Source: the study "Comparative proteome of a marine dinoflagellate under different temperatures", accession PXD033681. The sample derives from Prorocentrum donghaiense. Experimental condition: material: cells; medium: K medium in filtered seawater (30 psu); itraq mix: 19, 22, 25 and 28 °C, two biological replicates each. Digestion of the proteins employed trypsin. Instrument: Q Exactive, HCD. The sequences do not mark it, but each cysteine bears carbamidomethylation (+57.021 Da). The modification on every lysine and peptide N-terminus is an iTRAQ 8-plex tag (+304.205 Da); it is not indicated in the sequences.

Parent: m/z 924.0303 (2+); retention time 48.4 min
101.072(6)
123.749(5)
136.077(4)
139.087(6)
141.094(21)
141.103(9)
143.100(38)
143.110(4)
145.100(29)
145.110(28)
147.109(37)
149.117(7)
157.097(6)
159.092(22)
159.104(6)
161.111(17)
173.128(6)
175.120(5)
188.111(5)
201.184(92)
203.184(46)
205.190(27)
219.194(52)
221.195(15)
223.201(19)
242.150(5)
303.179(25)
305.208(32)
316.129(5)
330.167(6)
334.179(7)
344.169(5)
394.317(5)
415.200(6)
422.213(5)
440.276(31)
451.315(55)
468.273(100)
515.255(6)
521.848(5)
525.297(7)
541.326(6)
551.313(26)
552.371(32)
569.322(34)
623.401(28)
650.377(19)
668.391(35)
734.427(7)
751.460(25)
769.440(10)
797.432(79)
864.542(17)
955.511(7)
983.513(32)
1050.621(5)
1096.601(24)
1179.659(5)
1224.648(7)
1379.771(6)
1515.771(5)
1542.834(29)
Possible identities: {"YTVEWLQATK": "secure"}
Mods: only the fixed ones; Chemical formula: C72[13C]14H135N19[15N]2O23; Matched intensity: 51%; Backbone bonds with an ion: 9 of 9; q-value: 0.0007; Order not shown by the fragments: none
Assigned peaks: 451.315: y1, 552.371: y2, 623.401: y3, 751.460: y4, 864.542: y5, 1050.621: y6, 1179.659: y7, 1379.771: y9, 468.273: b1, 569.322: b2, 668.391: b3, 797.432: b4, 983.513: b5, 1096.601: b6, 1224.648: b7, 734.427: y4-17, 551.313: b2-18, 650.377: b3-18, 440.276: a1, 541.326: a2, 769.440: a4, 955.511: a5, 242.150: int LQ, 316.129: int EW, 330.167: int TVE, 101.072: Imm-Q, 136.077: Imm-Y, 159.092: Imm-W